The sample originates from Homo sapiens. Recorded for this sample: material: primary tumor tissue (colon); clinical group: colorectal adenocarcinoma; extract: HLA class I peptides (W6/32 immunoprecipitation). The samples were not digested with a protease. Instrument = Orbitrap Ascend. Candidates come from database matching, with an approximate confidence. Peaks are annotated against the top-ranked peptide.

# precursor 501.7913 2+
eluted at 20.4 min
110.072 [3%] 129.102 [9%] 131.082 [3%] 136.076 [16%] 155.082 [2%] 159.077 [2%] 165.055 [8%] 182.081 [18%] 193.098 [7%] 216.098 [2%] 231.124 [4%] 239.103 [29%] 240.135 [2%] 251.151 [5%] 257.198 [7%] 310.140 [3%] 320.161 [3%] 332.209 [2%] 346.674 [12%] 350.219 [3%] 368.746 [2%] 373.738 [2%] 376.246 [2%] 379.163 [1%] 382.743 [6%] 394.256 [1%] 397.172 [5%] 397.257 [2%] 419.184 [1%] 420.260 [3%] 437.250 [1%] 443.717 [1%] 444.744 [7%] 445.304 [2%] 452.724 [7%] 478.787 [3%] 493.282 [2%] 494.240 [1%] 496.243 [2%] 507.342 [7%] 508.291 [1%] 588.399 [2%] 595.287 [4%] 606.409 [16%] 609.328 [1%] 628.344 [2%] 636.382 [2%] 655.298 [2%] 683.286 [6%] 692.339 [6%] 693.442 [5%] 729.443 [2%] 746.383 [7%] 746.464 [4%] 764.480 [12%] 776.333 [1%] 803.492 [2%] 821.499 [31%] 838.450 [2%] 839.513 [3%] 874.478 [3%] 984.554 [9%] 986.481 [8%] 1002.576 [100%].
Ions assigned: {"y1 +Y": 182.08, "y2 +G": 239.10, "y3 +A": 310.14, "y4 +S": 397.17, "y5 +V": 496.24, "y6 +L": 609.33, "y7 +H": 746.38, "y8 +K": 874.48, "b2 +KK": 257.20, "b3 +H": 394.26, "b4 +L": 507.34, "b5 +V": 606.41, "b6 +S": 693.44, "b7 +A": 764.48, "b7++": 382.74, "b8 +G": 821.50, "y4-H2O": 379.16, "b3-H2O": 376.25, "b5-H2O": 588.40, "b7-H2O": 746.46, "b7-H2O++": 373.74, "b8-H2O": 803.49, "precursor-NH3++": 493.28, "precursor": 1002.58, "internal-SA-CO": 131.08, "internal-SA": 159.08, "internal-SAG": 216.10, "internal-HL": 251.15, "internal-HLV": 350.22, "internal-HLVS": 437.25, "immonium H": 110.07, "immonium Y": 136.08}
Interpretation: KKHLVSAGY [0.99]
Modified residues: none; Monoisotopic mass: 1001.5658 Da; Error: +2.2 ppm; Cleavages seen: 8 of 8; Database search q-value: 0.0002; Organism: Homo sapiens; Order not fixed by the main ion series: none